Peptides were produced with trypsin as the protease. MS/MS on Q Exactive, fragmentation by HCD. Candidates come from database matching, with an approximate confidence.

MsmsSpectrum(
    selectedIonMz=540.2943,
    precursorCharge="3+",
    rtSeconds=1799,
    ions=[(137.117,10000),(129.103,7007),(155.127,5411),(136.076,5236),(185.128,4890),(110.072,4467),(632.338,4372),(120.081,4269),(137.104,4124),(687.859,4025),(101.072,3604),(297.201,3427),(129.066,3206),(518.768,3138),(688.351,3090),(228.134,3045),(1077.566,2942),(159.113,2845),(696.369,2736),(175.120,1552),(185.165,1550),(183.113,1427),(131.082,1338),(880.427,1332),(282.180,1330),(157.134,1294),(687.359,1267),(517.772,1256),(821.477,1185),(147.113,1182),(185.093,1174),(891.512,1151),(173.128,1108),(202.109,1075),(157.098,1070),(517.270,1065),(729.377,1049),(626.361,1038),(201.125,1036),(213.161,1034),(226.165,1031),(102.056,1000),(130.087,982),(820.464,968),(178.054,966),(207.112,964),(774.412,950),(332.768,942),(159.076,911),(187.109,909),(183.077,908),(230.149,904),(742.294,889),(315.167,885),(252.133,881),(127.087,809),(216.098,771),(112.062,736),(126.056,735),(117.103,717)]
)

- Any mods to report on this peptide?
  Yes, it has a heavy SILAC label on K9 and a heavy SILAC label on K16.

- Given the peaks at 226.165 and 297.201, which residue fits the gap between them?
  Taking the difference yields 71.036, in agreement with alanine (A), residue mass 71.037.

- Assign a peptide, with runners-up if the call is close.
  AGVQSVGEK(+8)ESLEAAK(+8)
Est. probability: 0.99
Other possibilities: none close

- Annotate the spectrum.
  155.127 y1, 226.165 y2, 297.201 y3, 626.361 y6, 891.512 y8, 1077.566 y10, 632.338 y12²⁺, 696.369 y13²⁺, 774.412 y15²⁺, 129.066 b2, 228.134 b3, 137.117 y1-H2O, 687.359 y13-H2O²⁺, 687.859 y13-NH3²⁺, 688.351 b14-H2O²⁺, 101.072 a2, 315.167 int VQS, 102.056 immonium E